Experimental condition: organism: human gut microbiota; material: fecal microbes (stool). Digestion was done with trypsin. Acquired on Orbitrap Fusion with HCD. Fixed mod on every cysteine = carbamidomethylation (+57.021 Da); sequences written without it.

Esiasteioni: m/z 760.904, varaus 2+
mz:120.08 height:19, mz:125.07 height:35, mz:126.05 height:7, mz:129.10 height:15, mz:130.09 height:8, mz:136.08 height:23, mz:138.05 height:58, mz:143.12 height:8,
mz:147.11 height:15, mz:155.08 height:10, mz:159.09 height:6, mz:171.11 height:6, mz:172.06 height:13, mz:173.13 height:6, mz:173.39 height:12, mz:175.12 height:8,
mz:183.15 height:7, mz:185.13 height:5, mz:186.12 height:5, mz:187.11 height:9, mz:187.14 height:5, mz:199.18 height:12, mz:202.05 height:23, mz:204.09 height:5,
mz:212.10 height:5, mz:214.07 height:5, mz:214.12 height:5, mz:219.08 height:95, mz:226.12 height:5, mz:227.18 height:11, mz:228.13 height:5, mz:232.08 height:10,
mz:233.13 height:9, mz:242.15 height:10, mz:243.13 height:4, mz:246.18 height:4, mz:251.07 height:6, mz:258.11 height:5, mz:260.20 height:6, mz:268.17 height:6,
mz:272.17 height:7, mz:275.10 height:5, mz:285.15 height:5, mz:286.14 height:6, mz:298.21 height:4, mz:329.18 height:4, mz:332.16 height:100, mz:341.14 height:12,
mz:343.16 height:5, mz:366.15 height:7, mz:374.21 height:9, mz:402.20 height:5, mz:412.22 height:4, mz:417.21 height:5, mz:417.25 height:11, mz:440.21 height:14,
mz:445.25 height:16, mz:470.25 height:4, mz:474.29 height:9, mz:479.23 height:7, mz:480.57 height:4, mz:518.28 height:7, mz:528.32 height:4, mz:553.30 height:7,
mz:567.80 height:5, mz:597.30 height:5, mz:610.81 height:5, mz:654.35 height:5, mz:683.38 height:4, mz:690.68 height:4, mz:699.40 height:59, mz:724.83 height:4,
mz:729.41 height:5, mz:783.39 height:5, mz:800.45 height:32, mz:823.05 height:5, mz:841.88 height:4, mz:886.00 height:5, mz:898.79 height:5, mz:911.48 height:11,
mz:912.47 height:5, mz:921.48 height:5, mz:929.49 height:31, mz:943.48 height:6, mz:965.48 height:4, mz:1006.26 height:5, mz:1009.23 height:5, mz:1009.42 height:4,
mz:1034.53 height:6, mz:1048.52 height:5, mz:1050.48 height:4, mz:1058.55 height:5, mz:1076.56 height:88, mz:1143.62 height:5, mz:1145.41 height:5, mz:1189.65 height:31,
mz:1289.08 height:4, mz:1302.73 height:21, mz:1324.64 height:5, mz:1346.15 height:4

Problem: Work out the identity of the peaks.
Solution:
120.08 immonium F
129.10 y1-H2O
130.09 y1-NH3
147.11 y1
155.08 b2-CH4SO
199.18 internal LL-CO
219.08 b2
226.12 internal PQ
227.18 internal LL
260.20 y2
268.17 b3-CH4SO
332.16 b3
341.14 internal PQD
343.16 internal QDV
374.21 internal M(ox)LL
417.25 a4
440.21 internal PQDV
445.25 b4
474.29 y4
528.32 b5-CH4SO
553.30 internal PQDVL
699.40 y6
800.45 y7
911.48 y8-H2O
912.47 y8-NH3
929.49 y8
1058.55 y9-H2O
1076.56 y9
1189.65 y10
1302.73 y11

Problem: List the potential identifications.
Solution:
#1 AM(ox)LLFETPQDVLK	0.99

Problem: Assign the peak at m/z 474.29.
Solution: The peak at m/z 474.29 is y4: the last 4 residues (DVLK), charge 1+.

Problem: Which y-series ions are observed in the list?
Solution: y1, y2, y4, y6, y7, y8, y9, y10 and y11.